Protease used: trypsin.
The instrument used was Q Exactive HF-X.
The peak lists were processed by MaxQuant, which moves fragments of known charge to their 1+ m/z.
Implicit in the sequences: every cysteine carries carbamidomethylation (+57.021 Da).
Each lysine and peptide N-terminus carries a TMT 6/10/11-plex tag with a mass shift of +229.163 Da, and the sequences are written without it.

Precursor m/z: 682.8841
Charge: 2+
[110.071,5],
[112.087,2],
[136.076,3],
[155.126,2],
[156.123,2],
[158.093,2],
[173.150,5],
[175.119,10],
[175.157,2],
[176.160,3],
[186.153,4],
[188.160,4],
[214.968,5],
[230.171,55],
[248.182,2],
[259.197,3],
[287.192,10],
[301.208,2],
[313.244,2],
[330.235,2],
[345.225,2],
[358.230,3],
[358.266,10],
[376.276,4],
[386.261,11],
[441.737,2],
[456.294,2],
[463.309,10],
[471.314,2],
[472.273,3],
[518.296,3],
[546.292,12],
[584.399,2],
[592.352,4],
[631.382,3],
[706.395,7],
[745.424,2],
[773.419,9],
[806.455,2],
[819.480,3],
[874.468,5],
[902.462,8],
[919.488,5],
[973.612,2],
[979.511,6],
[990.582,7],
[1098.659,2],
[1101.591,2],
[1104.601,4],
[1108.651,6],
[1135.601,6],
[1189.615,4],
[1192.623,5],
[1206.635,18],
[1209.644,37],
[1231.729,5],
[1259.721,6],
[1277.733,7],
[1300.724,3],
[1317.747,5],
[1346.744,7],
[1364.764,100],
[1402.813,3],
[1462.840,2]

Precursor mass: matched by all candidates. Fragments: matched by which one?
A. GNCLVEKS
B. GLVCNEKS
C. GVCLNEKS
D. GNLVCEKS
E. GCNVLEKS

C
Ion types: b and y; matched: 6 for A, 7 for B, 11 for C, 6 for D and 6 for E.

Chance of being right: 99%
Annotated peaks:
| m/z | ion |
|---|---|
| 463.309 | y(2) |
| 592.352 | y(3) |
| 706.395 | y(4) |
| 819.480 | y(5) |
| 979.511 | y(6) |
| 287.192 | b(1) |
| 386.261 | b(2) |
| 546.292 | b(3) |
| 773.419 | b(5) |
| 902.462 | b(6) |
| 1259.721 | b(7) |
| 259.197 | a(1) |
| 358.266 | a(2) |
| 518.296 | a(3) |
| 745.424 | a(5) |
| 874.468 | a(6) |
| 1231.729 | a(7) |
| 1364.764 | prec |
| 230.171 | tag ion |